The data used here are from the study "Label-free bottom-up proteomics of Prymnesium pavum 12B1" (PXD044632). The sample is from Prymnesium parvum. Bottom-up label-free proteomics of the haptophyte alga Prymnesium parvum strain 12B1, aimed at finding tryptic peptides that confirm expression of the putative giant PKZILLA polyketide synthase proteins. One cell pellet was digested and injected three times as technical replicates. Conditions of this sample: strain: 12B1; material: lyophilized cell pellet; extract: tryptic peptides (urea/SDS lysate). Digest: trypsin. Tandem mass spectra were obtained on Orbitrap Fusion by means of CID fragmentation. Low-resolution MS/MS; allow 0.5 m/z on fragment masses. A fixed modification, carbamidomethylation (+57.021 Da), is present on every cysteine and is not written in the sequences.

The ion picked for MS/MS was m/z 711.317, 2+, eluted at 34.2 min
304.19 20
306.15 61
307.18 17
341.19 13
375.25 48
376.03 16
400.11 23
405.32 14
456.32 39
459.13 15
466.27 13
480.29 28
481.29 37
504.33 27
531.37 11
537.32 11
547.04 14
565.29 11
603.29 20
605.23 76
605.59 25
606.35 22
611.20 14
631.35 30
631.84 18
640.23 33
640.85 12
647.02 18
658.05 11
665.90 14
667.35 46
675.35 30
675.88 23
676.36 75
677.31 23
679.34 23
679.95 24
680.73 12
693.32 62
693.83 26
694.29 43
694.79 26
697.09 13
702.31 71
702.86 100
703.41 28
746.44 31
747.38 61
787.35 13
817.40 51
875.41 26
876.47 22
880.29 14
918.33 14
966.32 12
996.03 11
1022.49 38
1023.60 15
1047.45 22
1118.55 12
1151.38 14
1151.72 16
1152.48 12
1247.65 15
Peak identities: y2 at 304.19, y3 at 375.25, y4 at 504.33, y5 at 605.23, y6 at 676.36, y7 at 747.38, y8 at 875.41, y9 at 1022.49, y11++ at 640.23, y12++ at 675.88, b4 at 400.11, b6 at 675.35, b7 at 746.44, b8 at 817.40, b9 at 918.33, b10 at 1047.45, b11 at 1118.55, b12 at 1247.65, precursor-H2O++ at 702.31, y6 13C at 677.31, y9 13C at 1023.60
ID: AAQEM(+15.99)QAATEAER 0.99
Modified residues: oxidation on M5 | Molecular formula: C55H92N18O24S | Calculated mass: 1420.6253 Da | Explained intensity: 42% | Bond coverage: 11 of 12 | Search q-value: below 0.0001 | Species: Prymnesium parvum | Neutral mass: 1420.619 Da